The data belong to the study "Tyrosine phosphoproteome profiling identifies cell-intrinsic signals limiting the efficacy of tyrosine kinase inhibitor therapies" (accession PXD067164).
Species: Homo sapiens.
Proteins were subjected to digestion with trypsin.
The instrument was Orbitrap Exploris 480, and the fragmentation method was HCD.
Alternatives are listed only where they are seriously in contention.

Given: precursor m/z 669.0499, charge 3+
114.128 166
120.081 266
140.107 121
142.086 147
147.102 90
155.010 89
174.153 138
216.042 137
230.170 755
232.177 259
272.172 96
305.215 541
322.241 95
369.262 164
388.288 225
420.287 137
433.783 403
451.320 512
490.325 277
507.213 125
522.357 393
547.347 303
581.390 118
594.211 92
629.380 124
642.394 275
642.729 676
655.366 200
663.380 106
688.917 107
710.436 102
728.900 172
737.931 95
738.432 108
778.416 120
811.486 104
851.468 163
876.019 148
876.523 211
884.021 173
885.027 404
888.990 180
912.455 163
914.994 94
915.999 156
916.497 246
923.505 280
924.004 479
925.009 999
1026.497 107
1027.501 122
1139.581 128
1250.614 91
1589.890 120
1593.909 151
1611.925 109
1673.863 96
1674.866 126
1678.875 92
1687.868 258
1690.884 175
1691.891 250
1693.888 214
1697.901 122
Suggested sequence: (+304.21)-K(+304.21)ELNY(+79.97)FAK(+304.21) (0.99)
Chemical formula: C72[13C]21H149N14[15N]6O25P | Calculated monoisotopic mass: 2004.1267 Da | Cleavages seen: 6 of 7 | Protein: Phosphoglycerate kinase 1 (PGK1, P00558) | Protein positions: 192-199 | Order not fixed by the main ion series: Y5-F6
Peak assignments: {"120.081": "imm F", "216.042": "imm Y(ph)", "305.215": "intact tag", "369.262": "b_1^2", "433.783": "b_2^2", "451.320": "y_1", "490.325": "b_3^2", "522.357": "y_2", "547.347": "b_4^2", "663.380": "p-NH3^3", "912.455": "y_4", "1026.497": "y_5", "1027.501": "y_5+i", "1139.581": "y_6", "1250.614": "y_7-H2O"}